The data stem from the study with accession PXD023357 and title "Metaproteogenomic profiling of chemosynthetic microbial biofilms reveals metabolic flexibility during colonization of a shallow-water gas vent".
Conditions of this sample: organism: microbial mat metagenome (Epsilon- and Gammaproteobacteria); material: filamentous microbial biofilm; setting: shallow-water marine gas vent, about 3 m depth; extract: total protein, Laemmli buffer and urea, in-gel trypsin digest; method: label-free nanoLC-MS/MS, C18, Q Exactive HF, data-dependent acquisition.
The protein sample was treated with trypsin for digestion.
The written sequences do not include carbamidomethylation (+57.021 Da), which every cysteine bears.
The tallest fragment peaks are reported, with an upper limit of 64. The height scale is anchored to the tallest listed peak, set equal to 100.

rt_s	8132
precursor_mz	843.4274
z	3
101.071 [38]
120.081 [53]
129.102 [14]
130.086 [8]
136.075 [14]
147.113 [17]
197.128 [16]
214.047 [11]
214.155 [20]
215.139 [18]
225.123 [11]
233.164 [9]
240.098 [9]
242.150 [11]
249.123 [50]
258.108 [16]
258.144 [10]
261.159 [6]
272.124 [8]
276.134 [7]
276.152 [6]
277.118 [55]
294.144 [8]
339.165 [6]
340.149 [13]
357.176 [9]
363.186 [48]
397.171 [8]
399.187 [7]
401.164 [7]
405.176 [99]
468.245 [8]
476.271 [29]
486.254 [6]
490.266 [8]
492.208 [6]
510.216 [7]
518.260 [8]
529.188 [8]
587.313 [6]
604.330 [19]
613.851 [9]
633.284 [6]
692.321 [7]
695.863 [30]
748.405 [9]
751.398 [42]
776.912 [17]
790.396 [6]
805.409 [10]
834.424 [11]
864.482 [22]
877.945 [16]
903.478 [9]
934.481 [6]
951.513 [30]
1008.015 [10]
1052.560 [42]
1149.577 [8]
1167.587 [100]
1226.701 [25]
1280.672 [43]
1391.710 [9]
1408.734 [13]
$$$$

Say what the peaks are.
y1 (147.113), y2 (276.152), y6 (790.396), y7 (903.478), y10 (1226.701), y10²⁺ (613.851), y13²⁺ (748.405), y14²⁺ (776.912), y15²⁺ (834.424), y16²⁺ (877.945), y17²⁺ (934.481), y18²⁺ (1008.015), y1-H2O (129.102), y1-NH3 (130.086), y2-H2O (258.144), b2-H2O (225.123), b3-H2O (340.149), b4-H2O (397.171), a2 (215.139), internal-DGV (272.124), imm. Q (101.071), imm. F (120.081)

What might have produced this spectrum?
EIDGVFLSN(deam)GPGDPLILKEEQEK (confident)

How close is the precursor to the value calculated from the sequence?
Expected m/z 843.4304; deviation -3.6 ppm.